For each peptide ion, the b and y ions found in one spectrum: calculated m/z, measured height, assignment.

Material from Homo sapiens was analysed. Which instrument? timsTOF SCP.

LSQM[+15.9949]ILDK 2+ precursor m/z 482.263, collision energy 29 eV
<peaks>
- 262.140, int 33.1 = y2
- 375.224, int 84.4 = y3
- 476.217, int 49.4 = b4
- 488.308, int 59.4 = y4
- 589.301, int 92.5 = b5
- 635.343, int 46.9 = y5
- 763.402, int 48.1 = y6
- 850.434, int 100.0 = y7
</peaks>

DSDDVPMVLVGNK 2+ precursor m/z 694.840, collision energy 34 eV
<peaks>
- 318.093, int 61.2 = b3
- 318.177, int 100.0 = y3
- 433.120, int 83.5 = b4
- 530.330, int 63.1 = y5
- 532.189, int 58.3 = b5
- 857.491, int 100.0 = y8
</peaks>

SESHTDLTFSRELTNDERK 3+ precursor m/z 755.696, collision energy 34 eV
<peaks>
- 303.214, int 46.3 = y2
- 432.257, int 27.1 = y3
- 441.173, int 39.9 = b4
- 542.221, int 20.2 = b5
- 547.283, int 26.6 = y4
- 695.815, int 100.0 = b12^2
- 748.379, int 37.2 = y12^2
- 762.374, int 26.6 = y6
- 804.921, int 25.0 = y13^2
- 862.434, int 62.7 = y14^2
- 871.379, int 28.2 = b8
- 912.958, int 12.2 = y15^2
- 917.416, int 22.3 = b16^2
- 1004.501, int 38.8 = y8
- 1025.003, int 47.3 = y17^2
</peaks>

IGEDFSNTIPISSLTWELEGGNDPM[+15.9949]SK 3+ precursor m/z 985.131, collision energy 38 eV
<peaks>
- 478.233, int 60.4 = y4
- 562.251, int 48.8 = b5
- 707.303, int 64.4 = y6
- 763.326, int 31.8 = b7
- 821.346, int 64.4 = y8
- 864.373, int 75.2 = b8
- 950.388, int 95.4 = y9
- 977.457, int 37.2 = b9
- 988.967, int 100.0 = y18^2
- 1063.472, int 93.8 = y10
- 1074.510, int 46.5 = b10
- 1192.515, int 30.2 = y11
- 1474.742, int 52.0 = b14
</peaks>

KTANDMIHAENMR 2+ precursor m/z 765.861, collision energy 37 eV
<peaks>
- 420.202, int 48.5 = y3
- 530.257, int 65.1 = b5
- 549.245, int 50.0 = y4
- 620.282, int 97.7 = y5
- 661.297, int 40.2 = b6
- 757.341, int 100.0 = y6
- 774.381, int 61.4 = b7
- 870.425, int 72.0 = y7
- 911.440, int 48.5 = b8
- 1001.466, int 40.9 = y8
- 1230.535, int 36.4 = y10
</peaks>

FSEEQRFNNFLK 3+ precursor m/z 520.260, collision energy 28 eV
<peaks>
- 235.108, int 19.3 = b2
- 260.197, int 28.3 = y2
- 364.150, int 35.1 = b3
- 407.265, int 18.6 = y3
- 469.764, int 13.7 = y7^2
- 519.736, int 11.8 = b8^2
- 521.308, int 27.0 = y4
- 533.793, int 37.0 = y8^2
- 576.757, int 34.2 = b9^2
- 598.315, int 37.9 = y9^2
- 650.291, int 32.0 = b10^2
- 662.836, int 44.1 = y10^2
- 706.352, int 100.0 = y11^2
- 706.833, int 44.7 = b11^2
- 782.420, int 27.6 = y6
- 938.521, int 7.8 = y7
- 1152.507, int 21.4 = b9
</peaks>

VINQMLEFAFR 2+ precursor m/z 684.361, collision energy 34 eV
<peaks>
- 327.203, int 51.9 = b3
- 393.224, int 80.2 = y3
- 455.261, int 100.0 = b4
- 540.293, int 57.6 = y4
- 586.302, int 92.4 = b5
- 669.336, int 93.4 = y5
- 782.420, int 48.1 = y6
- 913.460, int 61.3 = y7
- 1041.519, int 52.8 = y8
- 1155.562, int 90.6 = y9
</peaks>

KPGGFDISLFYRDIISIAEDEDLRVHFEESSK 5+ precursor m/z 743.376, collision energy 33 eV
<peaks>
- 602.293, int 79.7 = b6
- 748.880, int 73.2 = b13^2
- 795.873, int 84.3 = y13^2
- 802.409, int 5.9 = b8
- 860.395, int 94.8 = y14^2
- 861.964, int 100.0 = b15^2
- 895.913, int 68.0 = y15^2
- 905.480, int 5.9 = b16^2
- 952.455, int 53.6 = y16^2
- 997.541, int 52.3 = b18^2
- 1119.576, int 45.1 = b20^2
- 1231.643, int 13.7 = y10
- 1376.203, int 5.9 = b24^2
</peaks>

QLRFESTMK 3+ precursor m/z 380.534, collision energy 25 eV
<peaks>
- 278.153, int 57.8 = y2
- 379.201, int 33.6 = y3
- 398.251, int 49.1 = b3
- 449.726, int 68.1 = y7^2
- 466.233, int 89.6 = y4
- 506.268, int 30.2 = y8^2
- 545.319, int 83.6 = b4
- 595.276, int 100.0 = y5
- 674.362, int 31.9 = b5
- 742.344, int 50.0 = y6
- 761.394, int 61.2 = b6
- 862.442, int 65.5 = b7
</peaks>

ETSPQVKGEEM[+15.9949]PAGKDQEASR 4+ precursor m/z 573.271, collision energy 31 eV
<peaks>
- 333.188, int 58.7 = y3
- 529.765, int 100.0 = y10^2
- 543.241, int 82.6 = b5
- 590.289, int 52.3 = y5
- 603.283, int 46.5 = y11^2
- 705.316, int 57.6 = y6
- 760.836, int 80.8 = y14^2
- 793.380, int 75.0 = b15^2
- 824.883, int 45.3 = y15^2
- 890.433, int 52.9 = y8
- 1058.522, int 45.3 = y10
</peaks>

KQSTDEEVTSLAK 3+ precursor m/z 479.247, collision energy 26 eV
<peaks>
- 260.160, int 67.2 = y5^2
- 309.695, int 58.2 = y6^2
- 331.234, int 31.1 = y3
- 418.266, int 79.6 = y4
- 445.241, int 66.1 = b4
- 519.314, int 100.0 = y5
- 560.267, int 81.3 = b5
- 618.382, int 76.3 = y6
- 689.310, int 45.8 = b6
- 747.425, int 43.5 = y7
- 818.353, int 39.6 = b7
- 876.467, int 39.0 = y8
- 917.421, int 23.7 = b8
</peaks>

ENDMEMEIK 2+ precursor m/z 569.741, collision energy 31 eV
<peaks>
- 244.093, int 16.9 = b2
- 260.197, int 50.8 = y2
- 359.120, int 26.8 = b3
- 389.239, int 51.4 = y3
- 490.160, int 22.4 = b4
- 520.280, int 100.0 = y4
- 619.203, int 56.3 = b5
- 649.323, int 97.8 = y5
- 780.363, int 43.2 = y6
- 895.390, int 42.6 = y7
- 1009.433, int 27.9 = y8
</peaks>